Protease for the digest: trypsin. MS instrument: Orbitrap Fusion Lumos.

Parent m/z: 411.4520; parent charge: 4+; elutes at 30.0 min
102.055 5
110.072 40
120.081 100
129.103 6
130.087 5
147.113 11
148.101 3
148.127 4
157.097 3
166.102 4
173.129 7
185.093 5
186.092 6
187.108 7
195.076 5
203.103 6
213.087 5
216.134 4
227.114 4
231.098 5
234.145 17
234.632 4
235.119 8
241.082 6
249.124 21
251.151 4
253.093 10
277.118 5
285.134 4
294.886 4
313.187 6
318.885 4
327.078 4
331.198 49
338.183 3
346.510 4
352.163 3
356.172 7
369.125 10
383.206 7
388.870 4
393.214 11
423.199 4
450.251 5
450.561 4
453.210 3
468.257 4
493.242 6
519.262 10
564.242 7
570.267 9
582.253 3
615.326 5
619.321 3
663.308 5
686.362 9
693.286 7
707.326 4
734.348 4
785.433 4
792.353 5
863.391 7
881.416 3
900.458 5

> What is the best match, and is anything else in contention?
FEESIHDVAFHPSK, probability 99%

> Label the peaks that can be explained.
120.081,Imm-F
331.198,y(3)+
110.072,Imm-H
249.124,a(2)+
234.145,y(2)+
147.113,y(1)+
253.093,internal HD
519.262,y(9)++
686.362,y(6)+
235.119,internal HP
356.172,internal AFH
129.103,y(1)-H2O+
313.187,y(3)-H2O+
615.326,y(5)+
185.093,internal PS
277.118,b(2)+
102.055,Imm-E
130.087,y(1)-NH3+
900.458,y(8)+
423.199,internal HDVA
346.510,y(9)+++
285.134,internal FH
468.257,y(4)+
251.151,internal IH
216.134,y(2)-H2O+
785.433,y(7)+
166.102,y(3)++
234.632,y(4)++
453.210,internal SIHD
157.097,y(3)-H2O++
619.321,y(11)++
352.163,internal HDV
338.183,internal SIH

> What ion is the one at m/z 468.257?
m/z 468.257: y(4)+, the last 4 residues (HPSK), charge 1+.

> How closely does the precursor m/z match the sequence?
m/z (calc) = 411.4520; error = +0.1 ppm.